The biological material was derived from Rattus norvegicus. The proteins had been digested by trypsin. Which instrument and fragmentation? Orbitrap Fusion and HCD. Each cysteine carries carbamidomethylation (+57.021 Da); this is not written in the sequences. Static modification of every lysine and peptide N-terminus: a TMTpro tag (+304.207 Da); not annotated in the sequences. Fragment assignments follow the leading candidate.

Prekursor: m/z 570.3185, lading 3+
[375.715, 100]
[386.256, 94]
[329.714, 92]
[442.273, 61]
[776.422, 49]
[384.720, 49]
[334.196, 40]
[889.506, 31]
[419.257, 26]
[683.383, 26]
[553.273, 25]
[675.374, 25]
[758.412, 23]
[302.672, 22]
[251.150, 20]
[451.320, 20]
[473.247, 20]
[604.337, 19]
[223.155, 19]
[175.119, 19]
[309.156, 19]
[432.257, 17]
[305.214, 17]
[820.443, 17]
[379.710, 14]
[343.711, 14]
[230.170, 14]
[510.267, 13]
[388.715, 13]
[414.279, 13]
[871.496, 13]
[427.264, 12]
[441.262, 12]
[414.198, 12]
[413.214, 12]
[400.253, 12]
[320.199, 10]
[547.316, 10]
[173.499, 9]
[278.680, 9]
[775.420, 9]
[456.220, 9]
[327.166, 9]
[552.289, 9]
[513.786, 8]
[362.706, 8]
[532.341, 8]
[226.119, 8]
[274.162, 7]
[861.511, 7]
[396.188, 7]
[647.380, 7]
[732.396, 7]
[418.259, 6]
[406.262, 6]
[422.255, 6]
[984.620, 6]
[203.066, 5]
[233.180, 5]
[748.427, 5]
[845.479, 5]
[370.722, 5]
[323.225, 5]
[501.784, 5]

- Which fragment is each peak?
  175.119 -> y1, 305.214 -> tag ion, 396.188 -> int. PPSN, 419.257 -> b1, 456.220 -> y4-NH3, 473.247 -> y4, 513.786 -> b7²⁺, 547.316 -> b2, 552.289 -> y5-H2O, 553.273 -> y5-NH3, 604.337 -> b3, 647.380 -> a4, 675.374 -> b4, 683.383 -> y6, 748.427 -> a5, 758.412 -> b5-H2O, 776.422 -> b5, 820.443 -> y7, 861.511 -> a6, 871.496 -> b6-H2O, 889.506 -> b6

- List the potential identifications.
  NQGATIHLPPSNR - 0.99

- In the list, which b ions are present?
  b1, b2, b3, b4, b5, b6 and b7.

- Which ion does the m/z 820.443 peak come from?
  For m/z 820.443, the assignment is y7: the last 7 residues (HLPPSNR), charge 1+.

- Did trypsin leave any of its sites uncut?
  No site was missed.